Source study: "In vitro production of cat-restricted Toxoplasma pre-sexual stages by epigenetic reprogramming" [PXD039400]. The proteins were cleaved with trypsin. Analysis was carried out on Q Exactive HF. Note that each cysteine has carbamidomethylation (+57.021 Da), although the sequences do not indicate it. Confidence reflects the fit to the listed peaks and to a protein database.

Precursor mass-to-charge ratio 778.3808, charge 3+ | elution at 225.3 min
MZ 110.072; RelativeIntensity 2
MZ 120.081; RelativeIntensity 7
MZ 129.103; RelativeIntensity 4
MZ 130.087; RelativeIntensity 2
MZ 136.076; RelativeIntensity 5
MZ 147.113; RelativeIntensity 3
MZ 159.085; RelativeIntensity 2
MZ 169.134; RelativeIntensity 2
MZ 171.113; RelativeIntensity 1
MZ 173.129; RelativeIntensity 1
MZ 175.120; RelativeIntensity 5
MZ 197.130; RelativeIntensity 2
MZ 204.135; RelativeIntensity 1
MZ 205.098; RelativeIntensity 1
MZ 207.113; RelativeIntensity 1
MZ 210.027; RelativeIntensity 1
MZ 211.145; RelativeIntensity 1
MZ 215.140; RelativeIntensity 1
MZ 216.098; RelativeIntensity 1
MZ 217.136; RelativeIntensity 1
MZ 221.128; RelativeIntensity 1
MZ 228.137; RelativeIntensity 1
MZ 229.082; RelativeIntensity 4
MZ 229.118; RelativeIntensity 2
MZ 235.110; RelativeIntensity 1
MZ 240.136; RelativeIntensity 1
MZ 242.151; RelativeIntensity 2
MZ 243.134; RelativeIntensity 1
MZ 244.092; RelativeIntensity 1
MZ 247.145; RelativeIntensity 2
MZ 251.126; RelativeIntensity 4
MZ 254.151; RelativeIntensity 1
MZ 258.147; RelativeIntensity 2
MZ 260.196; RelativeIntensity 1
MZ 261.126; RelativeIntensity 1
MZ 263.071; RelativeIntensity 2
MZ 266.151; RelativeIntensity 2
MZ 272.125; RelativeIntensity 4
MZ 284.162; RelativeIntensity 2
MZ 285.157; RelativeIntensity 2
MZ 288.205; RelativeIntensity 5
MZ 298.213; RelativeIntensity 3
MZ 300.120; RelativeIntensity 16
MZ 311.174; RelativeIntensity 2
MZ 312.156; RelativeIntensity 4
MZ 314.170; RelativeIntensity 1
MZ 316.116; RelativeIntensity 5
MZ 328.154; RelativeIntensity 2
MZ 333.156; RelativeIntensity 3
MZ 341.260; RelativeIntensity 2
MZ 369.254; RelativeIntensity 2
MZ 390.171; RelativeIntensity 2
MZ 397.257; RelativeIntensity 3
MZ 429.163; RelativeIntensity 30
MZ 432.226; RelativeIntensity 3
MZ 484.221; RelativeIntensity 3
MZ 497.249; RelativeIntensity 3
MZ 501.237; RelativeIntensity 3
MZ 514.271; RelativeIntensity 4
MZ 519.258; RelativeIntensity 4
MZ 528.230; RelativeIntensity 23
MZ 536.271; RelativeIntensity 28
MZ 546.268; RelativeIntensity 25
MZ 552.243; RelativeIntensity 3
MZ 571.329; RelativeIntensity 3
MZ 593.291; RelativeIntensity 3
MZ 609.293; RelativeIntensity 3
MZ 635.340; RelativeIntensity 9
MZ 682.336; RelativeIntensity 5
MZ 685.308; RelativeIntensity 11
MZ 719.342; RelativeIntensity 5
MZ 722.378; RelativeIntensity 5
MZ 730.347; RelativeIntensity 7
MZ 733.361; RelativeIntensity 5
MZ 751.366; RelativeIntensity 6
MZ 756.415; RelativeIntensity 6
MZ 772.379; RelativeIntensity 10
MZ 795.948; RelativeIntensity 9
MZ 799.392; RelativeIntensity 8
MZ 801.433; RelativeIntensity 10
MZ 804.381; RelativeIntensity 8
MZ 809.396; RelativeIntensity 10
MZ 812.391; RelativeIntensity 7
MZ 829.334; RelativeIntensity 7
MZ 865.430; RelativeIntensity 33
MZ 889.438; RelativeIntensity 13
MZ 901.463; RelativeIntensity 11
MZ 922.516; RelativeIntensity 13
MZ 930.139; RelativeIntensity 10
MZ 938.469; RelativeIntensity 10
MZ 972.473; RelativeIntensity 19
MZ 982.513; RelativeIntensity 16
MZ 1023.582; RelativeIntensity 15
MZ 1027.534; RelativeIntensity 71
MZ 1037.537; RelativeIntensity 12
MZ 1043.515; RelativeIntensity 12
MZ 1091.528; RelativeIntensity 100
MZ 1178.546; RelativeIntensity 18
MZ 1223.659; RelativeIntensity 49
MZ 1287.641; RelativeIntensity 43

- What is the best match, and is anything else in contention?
    (ac)-ADAEVFGQVSPVPETELDM(ox)LK (99%)

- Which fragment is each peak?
  y(1) = 147.113, y(2) = 260.196, y(5) = 635.340, y(7) = 865.430, y(9) = 1091.528, y(9)^2 = 546.268, y(11) = 1287.641, b(2) = 229.082, b(3) = 300.120, b(4) = 429.163, b(5) = 528.230, y(1)-H2O = 129.103, y(1)-NH3 = 130.087, y(7)-CH4SO = 801.433, y(9)-CH4SO = 1027.534, y(9)-CH4SO^2 = 514.271, y(11)-CH4SO = 1223.659, a(3) = 272.125, precursor-H2O^3 = 772.379, VSP-H2O internal = 266.151, VSP internal = 284.162, GQV internal = 285.157, DAE internal = 316.116, FGQ internal = 333.156, VFGQ internal = 432.226, PETELD internal = 685.308, F immonium = 120.081

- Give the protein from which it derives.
  Putative transmembrane protein (BN1205_049183, V4YUF5, Toxoplasma gondii), residues 2 to 22.

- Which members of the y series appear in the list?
  y1, y2, y5, y7, y9 and y11.

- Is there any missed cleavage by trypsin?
  None present.